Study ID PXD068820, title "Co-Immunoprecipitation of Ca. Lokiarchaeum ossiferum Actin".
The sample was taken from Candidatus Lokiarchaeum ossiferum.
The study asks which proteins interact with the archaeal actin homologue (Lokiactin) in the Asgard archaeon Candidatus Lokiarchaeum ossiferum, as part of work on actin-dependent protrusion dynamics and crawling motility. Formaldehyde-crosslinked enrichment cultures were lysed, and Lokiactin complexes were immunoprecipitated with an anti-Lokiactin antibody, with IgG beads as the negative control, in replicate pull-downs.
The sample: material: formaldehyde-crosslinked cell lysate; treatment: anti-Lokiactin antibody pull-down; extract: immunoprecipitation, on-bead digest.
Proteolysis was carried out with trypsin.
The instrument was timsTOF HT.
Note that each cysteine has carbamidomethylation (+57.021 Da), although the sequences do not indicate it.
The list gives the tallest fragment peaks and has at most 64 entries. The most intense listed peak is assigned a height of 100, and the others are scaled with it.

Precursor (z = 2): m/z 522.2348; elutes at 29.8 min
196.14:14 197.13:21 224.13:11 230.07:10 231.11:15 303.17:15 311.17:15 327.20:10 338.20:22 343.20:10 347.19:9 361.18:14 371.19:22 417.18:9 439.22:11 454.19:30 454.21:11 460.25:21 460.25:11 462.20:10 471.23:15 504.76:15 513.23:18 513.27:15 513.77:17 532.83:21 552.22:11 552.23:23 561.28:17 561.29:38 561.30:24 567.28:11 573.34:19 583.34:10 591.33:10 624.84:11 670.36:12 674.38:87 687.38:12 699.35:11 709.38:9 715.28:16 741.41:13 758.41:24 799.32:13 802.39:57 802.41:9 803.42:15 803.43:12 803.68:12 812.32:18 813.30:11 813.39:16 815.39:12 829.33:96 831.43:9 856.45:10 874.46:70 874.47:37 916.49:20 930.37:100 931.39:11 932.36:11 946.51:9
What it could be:
1) ITNYMMDR | 0.95
Formula: C43H70N12O14S2
Matched intensity: 24%
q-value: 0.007
Order not shown by the fragments: M5-R8
Ion assignments: 552.23 y(4) | 715.28 y(5) +Y | 829.33 y(6) +N | 930.37 y(7) +T | 812.32 y(6)-17 | 197.13 b(2)-18 | 311.17 b(3)-18 | 513.23 precursor-18^2